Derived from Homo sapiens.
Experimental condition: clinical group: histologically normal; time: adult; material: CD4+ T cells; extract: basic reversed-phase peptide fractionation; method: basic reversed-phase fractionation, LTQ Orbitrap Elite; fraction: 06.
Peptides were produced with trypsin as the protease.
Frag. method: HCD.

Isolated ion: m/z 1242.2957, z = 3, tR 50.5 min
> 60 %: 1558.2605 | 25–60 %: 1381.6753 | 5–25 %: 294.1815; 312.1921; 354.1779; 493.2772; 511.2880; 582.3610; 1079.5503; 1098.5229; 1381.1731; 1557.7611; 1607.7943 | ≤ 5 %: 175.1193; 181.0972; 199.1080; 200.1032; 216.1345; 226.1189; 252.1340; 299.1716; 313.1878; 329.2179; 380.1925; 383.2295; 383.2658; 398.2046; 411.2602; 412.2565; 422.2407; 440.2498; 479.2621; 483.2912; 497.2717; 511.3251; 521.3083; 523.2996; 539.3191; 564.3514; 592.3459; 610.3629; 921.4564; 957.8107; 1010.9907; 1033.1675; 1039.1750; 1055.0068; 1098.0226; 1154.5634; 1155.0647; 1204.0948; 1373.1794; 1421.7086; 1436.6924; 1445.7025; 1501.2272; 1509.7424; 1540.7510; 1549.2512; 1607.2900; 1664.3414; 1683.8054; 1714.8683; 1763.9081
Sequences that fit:
* GAAPTLVPQQPEQ[Deamidated]VLSSGSPAASEARDPGVSESPPPGR, low
* GAAPTLVPQQ[Deamidated]PEQVLSSGSPAASEARDPGVSESPPPGR, very low
* GAAPTLVPQQPEQVLSSGSPAASEARDPGVSESPPPGR isolated at M+1, very low
* GAAPTLVPQ[Deamidated]QPEQVLSSGSPAASEARDPGVSESPPPGR, very low
Taxon: Homo sapiens
Precursor neutral mass: 3723.865 Da
Assignments, assuming the first:
175.1193,y1
523.2996,y5
1079.5503,y11
1421.7086,y14
1010.9907,y21^2
1098.0226,y23^2
1154.5634,y24^2
1204.0948,y25^2
1381.6753,y28^2
1445.7025,y29^2
1509.7424,y30^2
1607.7943,y32^2
1664.3414,y33^2
1714.8683,y34^2
200.1032,b3
398.2046,b5
511.2880,b6
610.3629,b7
1558.2605,b32^2
1436.6924,y29-18^2
1501.2272,y30-17^2
380.1925,b5-18
493.2772,b6-18
592.3459,b7-18
1549.2512,b32-18^2
483.2912,a6
582.3610,a7
181.0972,int PT-18
199.1080,int PT
226.1189,int PQ
252.1340,int PPG
294.1815,int PTL-18
312.1921,int PTL
354.1779,int PQQ
383.2295,int APTL
411.2602,int PTLV
1155.0647,y24^2 M+1